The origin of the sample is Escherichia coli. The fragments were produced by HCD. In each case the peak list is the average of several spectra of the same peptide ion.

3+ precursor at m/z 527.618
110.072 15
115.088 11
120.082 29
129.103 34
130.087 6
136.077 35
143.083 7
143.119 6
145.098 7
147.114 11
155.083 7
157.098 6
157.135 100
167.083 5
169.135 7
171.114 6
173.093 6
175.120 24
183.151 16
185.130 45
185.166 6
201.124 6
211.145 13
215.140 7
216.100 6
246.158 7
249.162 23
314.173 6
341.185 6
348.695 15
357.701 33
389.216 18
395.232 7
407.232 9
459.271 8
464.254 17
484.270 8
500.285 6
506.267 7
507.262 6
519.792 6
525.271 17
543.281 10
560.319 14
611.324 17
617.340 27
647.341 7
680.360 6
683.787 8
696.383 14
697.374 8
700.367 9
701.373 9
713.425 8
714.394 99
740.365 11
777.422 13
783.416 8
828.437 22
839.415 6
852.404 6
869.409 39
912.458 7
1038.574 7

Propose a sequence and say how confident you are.
LASSPSPLNPGTNVAR - 0.99

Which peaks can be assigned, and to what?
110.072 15 none
115.088 11 none
120.082 29 none
129.103 34 none
130.087 6 none
136.077 35 none
143.083 7 none
143.119 6 internal VA-CO
145.098 7 none
147.114 11 none
155.083 7 internal PG
157.098 6 none
157.135 100 a2
167.083 5 none
169.135 7 none
171.114 6 internal VA
173.093 6 none
175.120 24 y1
183.151 16 internal PL-CO
185.130 45 b2
185.166 6 none
201.124 6 none
211.145 13 internal PL
215.140 7 none
216.100 6 internal TN
246.158 7 y2
249.162 23 none
314.173 6 none
341.185 6 b4-H2O
348.695 15 y7-H2O 2+
357.701 33 y7 2+
389.216 18 none
395.232 7 internal PSPL
407.232 9 none
459.271 8 y4
464.254 17 none
484.270 8 none
500.285 6 none
506.267 7 none
507.262 6 none
519.792 6 y10 2+
525.271 17 b6-H2O
543.281 10 b6
560.319 14 y5
611.324 17 none
617.340 27 y6
647.341 7 none
680.360 6 none
683.787 8 none
696.383 14 y7-H2O
697.374 8 y7-NH3
700.367 9 none
701.373 9 none
713.425 8 none
714.394 99 y7
740.365 11 none
777.422 13 none
783.416 8 none
828.437 22 y8
839.415 6 none
852.404 6 none
869.409 39 none
912.458 7 none
1038.574 7 y10

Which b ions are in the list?
b2 and b6.

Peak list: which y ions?
y1, y2, y4, y5, y6, y7, y8 and y10.

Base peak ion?
The peak at m/z 157.135 comes from a2, that is, the first 2 residues (LA), charge 1+, minus CO.